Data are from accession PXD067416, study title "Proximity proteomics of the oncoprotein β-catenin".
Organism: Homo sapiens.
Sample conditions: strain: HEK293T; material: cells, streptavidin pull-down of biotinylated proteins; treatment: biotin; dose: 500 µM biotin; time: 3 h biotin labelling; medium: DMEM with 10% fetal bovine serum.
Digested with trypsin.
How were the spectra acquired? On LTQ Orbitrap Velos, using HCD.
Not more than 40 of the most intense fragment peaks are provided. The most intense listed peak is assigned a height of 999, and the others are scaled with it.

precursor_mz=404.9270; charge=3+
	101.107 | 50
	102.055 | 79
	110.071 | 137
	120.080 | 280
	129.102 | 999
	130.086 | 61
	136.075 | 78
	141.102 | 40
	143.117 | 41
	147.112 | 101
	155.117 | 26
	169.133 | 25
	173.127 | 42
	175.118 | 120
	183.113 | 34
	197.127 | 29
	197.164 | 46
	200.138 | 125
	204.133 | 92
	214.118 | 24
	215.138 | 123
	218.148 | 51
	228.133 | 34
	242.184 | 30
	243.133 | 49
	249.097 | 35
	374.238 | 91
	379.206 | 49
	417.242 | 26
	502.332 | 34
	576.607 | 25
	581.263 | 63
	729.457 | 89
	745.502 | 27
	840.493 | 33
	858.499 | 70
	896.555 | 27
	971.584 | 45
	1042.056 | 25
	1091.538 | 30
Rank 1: IKLEGGIKGIGK 99%
Modifications: none
Chemical formula: C55H101N15O15
Precursor error: -0.8 ppm
Bonds covered: 8 of 11
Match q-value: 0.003
Source protein: Nucleosome-remodeling factor subunit BPTF (BPTF, Q12830)
Protein positions: 1208-1219
Measured neutral mass: 1211.759 Da
Peak annotations:
- Imm-K, 101.107
- Imm-E, 102.055
- y1-18, 129.102
- y1-17, 130.086
- y1, 147.112
- b3-18(2+), 169.133
- y2, 204.133
- internal GGI, 228.133
- b2, 242.184
- y4, 374.238
- y5, 502.332
- y8, 729.457
- y9-18, 840.493
- y9, 858.499
- b9, 896.555
- y10, 971.584